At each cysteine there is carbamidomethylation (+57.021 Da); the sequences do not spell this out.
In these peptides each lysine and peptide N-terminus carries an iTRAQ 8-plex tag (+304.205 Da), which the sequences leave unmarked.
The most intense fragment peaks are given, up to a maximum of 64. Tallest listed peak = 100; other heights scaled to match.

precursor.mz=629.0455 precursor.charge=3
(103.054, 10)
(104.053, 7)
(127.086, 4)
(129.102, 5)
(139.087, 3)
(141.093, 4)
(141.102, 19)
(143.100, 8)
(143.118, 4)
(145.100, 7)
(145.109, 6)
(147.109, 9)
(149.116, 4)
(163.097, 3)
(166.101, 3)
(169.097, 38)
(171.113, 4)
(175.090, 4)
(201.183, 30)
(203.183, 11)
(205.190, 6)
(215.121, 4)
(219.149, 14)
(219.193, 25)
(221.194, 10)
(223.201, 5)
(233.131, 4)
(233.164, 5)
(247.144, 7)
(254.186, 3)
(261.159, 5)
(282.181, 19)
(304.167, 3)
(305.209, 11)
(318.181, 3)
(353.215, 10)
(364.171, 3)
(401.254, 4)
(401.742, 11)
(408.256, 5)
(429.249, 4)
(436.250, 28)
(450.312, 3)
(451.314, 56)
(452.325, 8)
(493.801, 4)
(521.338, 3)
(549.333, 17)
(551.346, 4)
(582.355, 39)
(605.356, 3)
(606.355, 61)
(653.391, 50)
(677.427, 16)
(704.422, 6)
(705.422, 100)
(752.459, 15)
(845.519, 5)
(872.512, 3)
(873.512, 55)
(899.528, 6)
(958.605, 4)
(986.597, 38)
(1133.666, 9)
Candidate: MLGVPALFVAMK (99%)
Mods: only the fixed ones
Elemental formula: C74[13C]14H149N19[15N]2O19S2
Monoisotopic mass: 1884.1190 Da
Error: -2.3 ppm
Explained intensity: 74%
Cleavages seen: 10 of 11
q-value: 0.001
Measured neutral mass: 1884.115 Da
Order not shown by the fragments: P5-A6
Peak labels: 104.053 = immonium M | 141.102 = int PA-CO | 143.118 = int LG-CO | 169.097 = int PA | 171.113 = int LG | 219.149 = int FV-CO | 233.164 = int LF-CO | 247.144 = int FV | 261.159 = int LF | 282.181 = int PAL | 305.209 = whole tag | 318.181 = int FVA | 408.256 = a1 | 429.249 = int PALF | 436.250 = b1 | 451.314 = y1 | 521.338 = a2 | 549.333 = b2 | 582.355 = y2 | 606.355 = b3 | 653.391 = y3 | 677.427 = a4 | 705.422 = b4 | 752.459 = y4 | 845.519 = a6 | 873.512 = b6 | 899.528 = y5 | 958.605 = a7 | 986.597 = b7 | 1133.666 = b8

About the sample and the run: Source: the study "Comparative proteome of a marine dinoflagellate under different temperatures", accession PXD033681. The sample under study is from Prorocentrum donghaiense. Sample details: material: cells; medium: K medium in filtered seawater (30 psu); itraq mix: 19, 22, 25 and 28 °C, two biological replicates each. Protease for the digest: trypsin. Fragment spectra were generated by HCD and measured on Q Exactive.